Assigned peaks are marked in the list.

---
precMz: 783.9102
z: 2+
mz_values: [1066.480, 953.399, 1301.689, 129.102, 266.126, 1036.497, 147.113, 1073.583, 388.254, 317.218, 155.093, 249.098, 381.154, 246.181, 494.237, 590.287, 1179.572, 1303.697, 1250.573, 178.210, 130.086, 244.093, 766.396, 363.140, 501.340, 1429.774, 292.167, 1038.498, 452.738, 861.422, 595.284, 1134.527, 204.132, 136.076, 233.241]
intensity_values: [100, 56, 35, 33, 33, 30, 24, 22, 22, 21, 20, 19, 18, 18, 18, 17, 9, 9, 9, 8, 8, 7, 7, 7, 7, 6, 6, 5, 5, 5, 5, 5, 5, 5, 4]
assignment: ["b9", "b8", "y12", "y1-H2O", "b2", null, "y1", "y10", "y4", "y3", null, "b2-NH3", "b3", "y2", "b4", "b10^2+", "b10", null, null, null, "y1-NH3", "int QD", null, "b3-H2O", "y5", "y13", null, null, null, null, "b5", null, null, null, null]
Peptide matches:
1. HQDITNEDLLAAVK - confident
Modified residues: none | Chemical formula: C67H111N19O24 | Backbone bonds with an ion: 11 of 13 | Observed mass: 1565.806 Da | Order not shown by the fragments: N6-D8

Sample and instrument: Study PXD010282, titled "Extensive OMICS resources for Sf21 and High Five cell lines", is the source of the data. Organisms in this study: Spodoptera frugiperda and Trichoplusia ni. Conditions of this sample: strain: High Five; material: cells; extract: tryptic peptides, high pH reversed-phase prefractionated; method: MaxQuant Andromeda peak list, HCD FTMS. Digestion protease: trypsin. The software merged each recognised isotope cluster into one peak at charge 1.